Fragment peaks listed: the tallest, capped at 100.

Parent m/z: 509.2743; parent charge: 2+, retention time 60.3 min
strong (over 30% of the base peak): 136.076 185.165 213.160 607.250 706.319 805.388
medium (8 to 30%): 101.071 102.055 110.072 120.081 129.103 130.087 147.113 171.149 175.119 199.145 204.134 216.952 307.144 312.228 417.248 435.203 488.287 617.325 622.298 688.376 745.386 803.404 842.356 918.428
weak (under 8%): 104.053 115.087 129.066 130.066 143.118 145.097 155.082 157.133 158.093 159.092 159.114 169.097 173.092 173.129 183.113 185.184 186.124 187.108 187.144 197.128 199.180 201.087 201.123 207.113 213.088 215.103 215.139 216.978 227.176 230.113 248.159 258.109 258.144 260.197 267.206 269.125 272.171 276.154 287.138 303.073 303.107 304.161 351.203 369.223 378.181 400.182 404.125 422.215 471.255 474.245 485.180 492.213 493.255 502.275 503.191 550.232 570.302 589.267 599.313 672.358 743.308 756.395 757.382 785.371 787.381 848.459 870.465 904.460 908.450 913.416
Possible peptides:
1. LVVVGDGACGK (prob. 0.99)
Modifications: none; Elemental formula: C43H76N12O14S; Monoisotopic mass: 1016.5325 Da; Precursor mass error: +1.6 ppm; Share of listed intensity explained: 54%; Cleavages seen: 10 of 10; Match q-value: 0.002; Source protein: Rho-related GTP-binding protein RhoB (RHOB, P62745); Location: 8-18
Fragment matches:
| m/z | ion |
|---|---|
| 101.071 | internal-GA-CO |
| 129.066 | internal-GA |
| 129.103 | y1-H2O |
| 130.087 | y1-NH3 |
| 147.113 | y1 |
| 171.149 | internal-VV-CO |
| 185.165 | a2 |
| 186.124 | y2-H2O |
| 187.108 | y2-NH3 |
| 199.145 | internal-VV |
| 204.134 | y2 |
| 213.160 | b2 |
| 307.144 | y3 |
| 312.228 | b3 |
| 378.181 | y4 |
| 435.203 | y5 |
| 550.232 | y6 |
| 607.250 | y7 |
| 706.319 | y8 |
| 787.381 | y9-H2O |
| 805.388 | y9 |
| 904.460 | y10 |

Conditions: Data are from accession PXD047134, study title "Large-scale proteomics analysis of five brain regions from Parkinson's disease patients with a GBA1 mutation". The sample was sourced from Homo sapiens. The sample: material: brain tissue; clinical group: idiopathic Parkinson's disease. Proteins were cut into peptides with trypsin. Instrument: Q Exactive HF (fragmentation by HCD).